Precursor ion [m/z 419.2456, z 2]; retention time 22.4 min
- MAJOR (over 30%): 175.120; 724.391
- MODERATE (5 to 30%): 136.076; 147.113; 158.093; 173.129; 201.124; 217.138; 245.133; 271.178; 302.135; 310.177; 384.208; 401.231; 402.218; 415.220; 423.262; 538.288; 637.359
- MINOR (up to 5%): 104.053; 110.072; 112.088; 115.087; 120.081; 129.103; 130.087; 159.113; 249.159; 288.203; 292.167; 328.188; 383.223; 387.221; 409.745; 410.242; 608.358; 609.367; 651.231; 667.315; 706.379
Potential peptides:
1) LSVDIYK [uncertain, 45%]
2) ISVDIYK [uncertain, 45%]
Explained peaks (top candidate): 724.39 y6, 310.18 y2, 637.36 y5, 173.13 a2, 538.29 y4, 302.14 internal SVD, 201.12 b2, 136.08 imm(Y), 415.22 b4, 423.26 y3, 147.11 y1, 129.10 y1-H2O, 706.38 y6-H2O, 328.19 internal VDI, 292.17 y2-H2O, 130.09 y1-NH3

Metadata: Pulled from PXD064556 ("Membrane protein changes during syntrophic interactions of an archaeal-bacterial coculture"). Organisms in this study: Nitratidesulfovibrio vulgaris str. Hildenborough and Methanococcus maripaludis S2. Sample conditions: material: whole cells; medium: CCMA medium, anaerobic, 37 °C; time: stationary phase. Enzyme: trypsin. Mass spectrometer: Orbitrap Exploris 480. Fragmentation method: HCD.